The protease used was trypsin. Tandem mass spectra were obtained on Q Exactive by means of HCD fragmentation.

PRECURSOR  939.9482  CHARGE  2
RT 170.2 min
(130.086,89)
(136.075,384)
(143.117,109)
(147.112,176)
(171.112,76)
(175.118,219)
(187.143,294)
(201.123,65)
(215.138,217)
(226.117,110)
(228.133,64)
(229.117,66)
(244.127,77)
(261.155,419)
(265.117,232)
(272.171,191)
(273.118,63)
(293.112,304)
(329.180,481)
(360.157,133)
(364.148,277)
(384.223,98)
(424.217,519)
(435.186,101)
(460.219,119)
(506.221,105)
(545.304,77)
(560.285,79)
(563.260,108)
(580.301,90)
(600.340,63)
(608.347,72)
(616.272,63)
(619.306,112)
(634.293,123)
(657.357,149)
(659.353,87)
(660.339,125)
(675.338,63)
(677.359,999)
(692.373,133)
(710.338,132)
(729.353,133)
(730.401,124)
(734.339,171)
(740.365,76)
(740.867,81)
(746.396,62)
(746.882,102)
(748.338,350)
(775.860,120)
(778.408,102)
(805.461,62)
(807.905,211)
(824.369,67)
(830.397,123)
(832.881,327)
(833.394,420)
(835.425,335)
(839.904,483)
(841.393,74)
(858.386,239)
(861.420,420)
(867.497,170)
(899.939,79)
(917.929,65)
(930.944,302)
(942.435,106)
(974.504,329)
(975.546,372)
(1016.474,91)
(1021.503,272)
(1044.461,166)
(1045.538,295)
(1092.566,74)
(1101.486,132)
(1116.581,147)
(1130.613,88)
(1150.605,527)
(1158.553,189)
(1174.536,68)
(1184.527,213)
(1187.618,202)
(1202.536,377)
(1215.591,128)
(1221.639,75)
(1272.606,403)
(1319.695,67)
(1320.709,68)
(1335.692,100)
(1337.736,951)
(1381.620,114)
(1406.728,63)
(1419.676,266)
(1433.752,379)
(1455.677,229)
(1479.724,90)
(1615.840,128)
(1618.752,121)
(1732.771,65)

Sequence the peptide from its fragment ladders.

Converting the precursor at m/z 939.9482 (2+) to neutral mass gives 1877.882 Da.

y ladder as read from the C-terminus, with water plus a proton (19.018) as the base:
y1 147.112: +128.094 = K
y2 261.155: +114.043 = N
y3 424.217: +163.062 = Y
y? 580.301: +156.084 = a gap that may be R, or G + V (this step gives no order)
y? 677.359: +97.058 = P
y? 778.408: +101.049 = T
y? 835.425: +57.017 = G
y? 1021.503: +186.078 = W
y? 1158.553: +137.050 = H
y? 1215.591: +57.038 = G
y? 1272.606: +57.015 = G
y? 1419.676: +147.070 = F
Mass difference, last y ion to MH+: 459.21 = an unassigned stretch

The b series goes from the N-terminus, and its starting value is a proton (1.007):
b2 215.138: +214.131 = a gap that may be L/I + T (this step gives no order)
b3 329.180: +114.042 = N
b4 460.219: +131.039 = M
b? 858.386: +398.167 = an unassigned stretch
b? 1044.461: +186.075 = W
b? 1101.486: +57.025 = G
b? 1202.536: +101.050 = T
b? 1455.677: +253.141 = a gap that may be P + R (this step gives no order)
b? 1618.752: +163.075 = Y
What is left from the last b ion to MH+ less water: 242.13 = a gap that may be E + L/I, or K + N (this step gives no order)

These steps get as far as [gap 214.131]NMFGGHWGTP[gap 156.084]YNK, leaving the gaps open.

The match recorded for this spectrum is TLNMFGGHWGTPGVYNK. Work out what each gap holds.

TL accounts for the 214.131 gap (calc. 214.132).
GV accounts for the 156.084 gap (calc. 156.090).
Whole peptide: calculated 1877.888 Da, measured 1877.882.

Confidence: high, 99%
Explained peaks: y1-NH3 = 130.086 | imm Y = 136.075 | y1 = 147.112 | a2 = 187.143 | b2 = 215.138 | int. LN = 228.133 | y2-NH3 = 244.127 | y2 = 261.155 | b3 = 329.180 | y3 = 424.217 | b4 = 460.219 | y5 = 580.301 | y6-NH3 = 660.339 | y6 = 677.359 | y13++ = 710.338 | y14++ = 775.860 | y7 = 778.408 | y15-NH3++ = 824.369 | a8 = 830.397 | y15++ = 832.881 | y8 = 835.425 | b8 = 858.386 | precursor-H2O++ = 930.944 | a9 = 1016.474 | y9 = 1021.503 | b9 = 1044.461 | b10 = 1101.486 | y10 = 1158.553 | a11 = 1174.536 | b11-H2O = 1184.527 | b11 = 1202.536 | y11 = 1215.591 | y12 = 1272.606 | y13 = 1419.676 | b14 = 1455.677 | b15 = 1618.752 | b16 = 1732.771